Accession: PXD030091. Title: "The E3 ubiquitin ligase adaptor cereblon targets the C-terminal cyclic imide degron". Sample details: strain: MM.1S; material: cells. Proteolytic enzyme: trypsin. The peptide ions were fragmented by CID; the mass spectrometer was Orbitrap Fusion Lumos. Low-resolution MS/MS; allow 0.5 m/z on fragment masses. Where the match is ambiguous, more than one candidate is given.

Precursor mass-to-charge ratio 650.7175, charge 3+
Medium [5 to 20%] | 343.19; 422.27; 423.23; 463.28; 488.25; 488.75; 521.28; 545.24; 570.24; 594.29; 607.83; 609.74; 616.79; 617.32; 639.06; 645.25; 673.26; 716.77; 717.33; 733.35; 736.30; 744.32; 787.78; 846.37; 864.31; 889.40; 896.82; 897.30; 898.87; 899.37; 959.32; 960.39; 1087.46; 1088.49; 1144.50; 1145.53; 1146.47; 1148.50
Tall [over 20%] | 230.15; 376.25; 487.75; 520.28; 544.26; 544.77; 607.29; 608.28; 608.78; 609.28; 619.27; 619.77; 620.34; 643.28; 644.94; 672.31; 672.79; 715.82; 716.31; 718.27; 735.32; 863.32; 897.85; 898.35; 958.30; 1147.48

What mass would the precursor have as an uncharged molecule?
From (m/z − 1.00728) × 3 we get 1949.131 Da.

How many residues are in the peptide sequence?
Its length is 12 residues.

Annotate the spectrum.
376.25 -> y1, 463.28 -> y2, 520.28 -> y3, 607.29 -> y4, 735.32 -> y5, 863.32 -> y6, 422.27 -> b4++, 487.75 -> b5++, 544.26 -> b6++, 608.28 -> b7++, 672.31 -> b8++, 715.82 -> b9++, 744.32 -> b10++, 787.78 -> b11++, 846.37 -> y6-NH3, 644.94 -> prec-H2O+++, 521.28 -> y3 iso1, 736.30 -> y5 iso1, 864.31 -> y6 iso1

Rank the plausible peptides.
[TMT6plex]-K[TMT6plex]AANMLQQSGSK[TMT6plex]
How sure: very high

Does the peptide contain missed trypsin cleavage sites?
n = 1; after K1.

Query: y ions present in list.
y1, y2, y3, y4, y5 and y6.